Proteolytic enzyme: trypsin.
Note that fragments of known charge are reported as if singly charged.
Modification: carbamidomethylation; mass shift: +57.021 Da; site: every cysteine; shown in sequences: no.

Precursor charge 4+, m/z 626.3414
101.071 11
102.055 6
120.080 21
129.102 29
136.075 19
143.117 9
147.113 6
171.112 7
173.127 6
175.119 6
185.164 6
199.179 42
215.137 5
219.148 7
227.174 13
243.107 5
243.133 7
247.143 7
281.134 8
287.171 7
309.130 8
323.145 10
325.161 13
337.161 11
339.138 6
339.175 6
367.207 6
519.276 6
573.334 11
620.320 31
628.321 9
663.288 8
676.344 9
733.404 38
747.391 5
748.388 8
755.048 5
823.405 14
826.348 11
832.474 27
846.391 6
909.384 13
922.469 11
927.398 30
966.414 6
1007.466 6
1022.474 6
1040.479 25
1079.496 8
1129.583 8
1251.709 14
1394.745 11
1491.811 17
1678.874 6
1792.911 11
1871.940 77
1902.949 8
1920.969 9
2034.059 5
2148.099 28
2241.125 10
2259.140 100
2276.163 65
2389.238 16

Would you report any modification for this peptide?
Negative.

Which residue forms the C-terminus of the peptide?
Arginine (R)

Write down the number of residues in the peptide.
The peptide is 21 residues long.

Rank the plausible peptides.
1) LIQNIQNGKENSIKVWSDFLR (confidence 99%)

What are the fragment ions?
101.07 -> immonium Q | 102.06 -> immonium E | 120.08 -> immonium F | 175.12 -> y1 | 199.18 -> a2 | 227.17 -> b2 | 747.39 -> y12 2+ | 823.41 -> y6 | 922.47 -> y7 | 1129.58 -> y19-H2O 2+ | 1678.87 -> y14 | 1792.91 -> y15 | 1902.95 -> y16-H2O | 1920.97 -> y16 | 2034.06 -> y17 | 2148.10 -> y18 | 2259.14 -> y19-NH3 | 2276.16 -> y19 | 2389.24 -> y20

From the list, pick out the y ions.
y1, y6, y7, y12, y14, y15, y16, y17, y18, y19 and y20.

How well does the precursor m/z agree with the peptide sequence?
Theory gives m/z 626.3420; the error is then -1.0 ppm.

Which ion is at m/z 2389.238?
You are looking at y20 at m/z 2389.238, which corresponds to the last 20 residues (IQNIQNGKENSIKVWSDFLR), charge 1+.